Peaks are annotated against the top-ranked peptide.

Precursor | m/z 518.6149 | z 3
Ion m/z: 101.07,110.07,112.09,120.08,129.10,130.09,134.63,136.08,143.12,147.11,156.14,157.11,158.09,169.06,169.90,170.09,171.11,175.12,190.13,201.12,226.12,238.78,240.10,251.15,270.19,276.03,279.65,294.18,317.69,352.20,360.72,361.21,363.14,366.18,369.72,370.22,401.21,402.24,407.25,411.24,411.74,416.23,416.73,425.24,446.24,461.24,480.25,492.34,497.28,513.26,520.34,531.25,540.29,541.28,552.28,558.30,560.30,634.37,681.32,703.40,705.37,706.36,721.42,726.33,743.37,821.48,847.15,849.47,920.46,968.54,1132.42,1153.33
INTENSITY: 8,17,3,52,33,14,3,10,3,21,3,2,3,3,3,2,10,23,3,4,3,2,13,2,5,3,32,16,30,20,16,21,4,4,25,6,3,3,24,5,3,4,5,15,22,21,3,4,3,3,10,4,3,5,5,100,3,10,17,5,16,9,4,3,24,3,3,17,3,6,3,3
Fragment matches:
y1: 175.12
y4: 461.24
y5: 558.30
y5++: 279.65
y6: 705.37
y8: 920.46
b2: 270.19
b3: 407.25
b4: 520.34
b5: 634.37
b5++: 317.69
b6: 721.42
b6++: 361.21
b7: 849.47
b7++: 425.24
y1-H2O: 157.11
y1-NH3: 158.09
y5-H2O: 540.29
y5-NH3: 541.28
b6-H2O: 703.40
b6-H2O++: 352.20
b7-H2O++: 416.23
b7-NH3++: 416.73
a4: 492.34
internal IH: 251.15
imm(Q): 101.07
imm(H): 110.07
imm(R-NH3): 112.09
imm(F): 120.08
First choice: RIHLNSQFPGTQR (99%)
Mods: none | Chemical formula: C67H108N24O19 | Monoisotopic mass: 1552.8223 Da | Mass error: +0.4 ppm | Cleavages seen: 9 of 12 | From protein: Selenocysteine lyase (SCLY, Q96I15) | Position in protein: 342-354 | Taxon: Homo sapiens | Residues whose order the peaks leave open: R1-I2, G10-Q12

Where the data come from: Sample origin: Homo sapiens. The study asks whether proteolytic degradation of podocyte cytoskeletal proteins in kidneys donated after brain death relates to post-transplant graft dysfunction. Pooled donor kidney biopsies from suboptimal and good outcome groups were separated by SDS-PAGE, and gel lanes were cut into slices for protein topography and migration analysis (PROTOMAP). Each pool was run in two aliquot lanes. Sample conditions: run type: fraction series; material: kidney cortex biopsy, pooled; fraction: gel slice 14. Protease: trypsin. Note that the instrument was Q Exactive HF.